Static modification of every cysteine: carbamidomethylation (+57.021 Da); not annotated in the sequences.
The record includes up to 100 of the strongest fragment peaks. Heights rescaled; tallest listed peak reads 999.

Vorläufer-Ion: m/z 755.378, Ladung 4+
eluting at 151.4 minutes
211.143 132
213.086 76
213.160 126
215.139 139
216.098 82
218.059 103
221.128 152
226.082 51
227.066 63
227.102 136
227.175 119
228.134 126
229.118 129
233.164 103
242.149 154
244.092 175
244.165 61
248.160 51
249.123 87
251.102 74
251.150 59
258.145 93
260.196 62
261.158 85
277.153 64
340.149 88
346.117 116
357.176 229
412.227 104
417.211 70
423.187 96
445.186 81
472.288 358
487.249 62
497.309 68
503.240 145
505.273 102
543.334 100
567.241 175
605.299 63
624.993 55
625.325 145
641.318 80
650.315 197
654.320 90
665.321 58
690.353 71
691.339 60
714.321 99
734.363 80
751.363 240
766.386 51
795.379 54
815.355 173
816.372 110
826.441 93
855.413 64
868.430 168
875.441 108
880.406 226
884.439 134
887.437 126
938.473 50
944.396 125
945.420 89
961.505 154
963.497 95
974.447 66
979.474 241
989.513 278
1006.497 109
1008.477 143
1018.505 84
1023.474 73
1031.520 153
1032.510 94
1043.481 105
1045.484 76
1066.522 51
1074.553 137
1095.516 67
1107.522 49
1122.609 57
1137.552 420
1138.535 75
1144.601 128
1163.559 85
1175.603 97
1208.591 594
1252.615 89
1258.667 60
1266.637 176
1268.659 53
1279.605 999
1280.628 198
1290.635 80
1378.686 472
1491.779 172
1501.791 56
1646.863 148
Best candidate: IKESHGDIEGAAAVLQDLQVETFGSM[+15.9949]EK, 0.90
Mods: oxidation on M26 | Formula: C129H208N34O47S | Theoretical neutral mass: 3017.4652 Da | Matched intensity: 38% | Bond coverage: 12 of 27 | Organism: Schistosoma mansoni | Order not shown by the fragments: I1-G10, Q16-Q19, G24-S25, M26-K28
Annotated peaks: 242.149 = int(AAV), 258.145 = y2-18, 357.176 = int(LQD), 423.187 = y3, 567.241 = y5, 650.315 = y6-64, 714.321 = y6, 751.363 = y7-64, 815.355 = y7, 880.406 = y8-64, 944.396 = y8, 979.474 = y9-64, 1043.481 = y9, 1066.522 = b10, 1107.522 = y10-64, 1137.552 = b11, 1208.591 = b12, 1279.605 = b13, 1378.686 = b14, 1491.779 = b15

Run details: Origin (species): Schistosoma mansoni. Experimental condition: material: male head; time: adult, 45 days after mouse infection; sex: male. The enzyme used for digestion was trypsin.